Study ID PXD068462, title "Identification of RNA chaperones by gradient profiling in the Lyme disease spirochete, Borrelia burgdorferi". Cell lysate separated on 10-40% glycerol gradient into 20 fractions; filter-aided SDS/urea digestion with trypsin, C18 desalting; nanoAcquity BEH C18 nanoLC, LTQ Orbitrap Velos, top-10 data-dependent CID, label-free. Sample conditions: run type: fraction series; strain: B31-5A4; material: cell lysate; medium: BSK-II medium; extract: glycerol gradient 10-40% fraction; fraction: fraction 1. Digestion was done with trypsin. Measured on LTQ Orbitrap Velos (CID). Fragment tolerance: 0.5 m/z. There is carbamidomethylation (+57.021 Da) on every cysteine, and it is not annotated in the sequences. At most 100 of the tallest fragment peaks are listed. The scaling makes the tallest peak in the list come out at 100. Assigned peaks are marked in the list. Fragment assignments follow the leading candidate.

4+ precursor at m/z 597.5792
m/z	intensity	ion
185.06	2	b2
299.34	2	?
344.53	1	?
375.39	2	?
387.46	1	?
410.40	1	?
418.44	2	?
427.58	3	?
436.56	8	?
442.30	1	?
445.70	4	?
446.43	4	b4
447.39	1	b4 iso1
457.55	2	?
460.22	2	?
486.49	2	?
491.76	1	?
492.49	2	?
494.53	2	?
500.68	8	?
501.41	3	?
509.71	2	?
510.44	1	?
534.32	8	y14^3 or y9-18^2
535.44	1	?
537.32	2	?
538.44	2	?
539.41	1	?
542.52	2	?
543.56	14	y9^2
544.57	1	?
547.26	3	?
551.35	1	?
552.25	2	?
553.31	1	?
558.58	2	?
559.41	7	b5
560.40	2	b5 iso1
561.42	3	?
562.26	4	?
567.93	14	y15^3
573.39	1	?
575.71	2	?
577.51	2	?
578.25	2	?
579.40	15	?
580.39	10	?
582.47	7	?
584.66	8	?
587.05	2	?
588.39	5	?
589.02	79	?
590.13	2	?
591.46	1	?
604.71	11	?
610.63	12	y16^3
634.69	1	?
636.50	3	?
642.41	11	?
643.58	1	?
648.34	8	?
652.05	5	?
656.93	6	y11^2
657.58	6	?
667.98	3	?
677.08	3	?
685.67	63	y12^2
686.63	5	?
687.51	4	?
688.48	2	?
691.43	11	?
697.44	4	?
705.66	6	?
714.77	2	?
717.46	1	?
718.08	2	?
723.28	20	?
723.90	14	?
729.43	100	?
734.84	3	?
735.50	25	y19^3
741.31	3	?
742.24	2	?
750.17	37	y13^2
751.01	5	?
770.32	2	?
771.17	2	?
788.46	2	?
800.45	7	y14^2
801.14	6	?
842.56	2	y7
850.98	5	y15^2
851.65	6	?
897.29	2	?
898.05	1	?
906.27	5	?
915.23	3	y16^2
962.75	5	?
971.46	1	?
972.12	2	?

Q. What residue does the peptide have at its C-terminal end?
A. R = arginine.

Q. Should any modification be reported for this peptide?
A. No, none.

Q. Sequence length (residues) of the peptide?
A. Its length is 21 residues.

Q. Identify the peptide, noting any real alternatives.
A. AINFIQTTEGNLNEVEKVLVR
Confidence: 0.99
Also possible: nothing close